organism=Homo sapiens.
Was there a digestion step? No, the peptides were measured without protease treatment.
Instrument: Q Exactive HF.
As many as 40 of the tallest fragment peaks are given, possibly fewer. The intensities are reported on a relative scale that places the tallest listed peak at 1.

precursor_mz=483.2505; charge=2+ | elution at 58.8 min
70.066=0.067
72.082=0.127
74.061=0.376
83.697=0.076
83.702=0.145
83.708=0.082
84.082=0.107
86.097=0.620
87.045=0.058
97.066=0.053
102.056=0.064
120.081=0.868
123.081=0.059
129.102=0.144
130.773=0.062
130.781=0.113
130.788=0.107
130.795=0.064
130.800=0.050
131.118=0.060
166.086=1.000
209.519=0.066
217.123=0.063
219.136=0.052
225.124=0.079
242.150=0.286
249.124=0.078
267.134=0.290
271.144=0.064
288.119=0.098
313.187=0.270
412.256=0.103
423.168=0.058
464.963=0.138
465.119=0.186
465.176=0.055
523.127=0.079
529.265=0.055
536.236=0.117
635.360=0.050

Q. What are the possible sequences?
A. IQAVTGETF
Chance of being right: 98%

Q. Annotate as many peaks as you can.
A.
imm(V) 72.082
imm(T) 74.061
imm(L/I) 86.097
imm(E) 102.056
imm(F) 120.081
y1 166.086
b2-NH3 225.124
b2 242.150
y2-H2O 249.124
y2 267.134
int(TGE) 288.119
b3 313.187
b4 412.256
y5-H2O 536.236

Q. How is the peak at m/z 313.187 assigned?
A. The peak at m/z 313.187 is the ion b3, which here means the first 3 residues (IQA), charge 1+.

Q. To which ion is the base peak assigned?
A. m/z: 166.086 | Ion: y1 | Description: the last residue (F), charge 1+

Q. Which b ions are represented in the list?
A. b2, b3 and b4.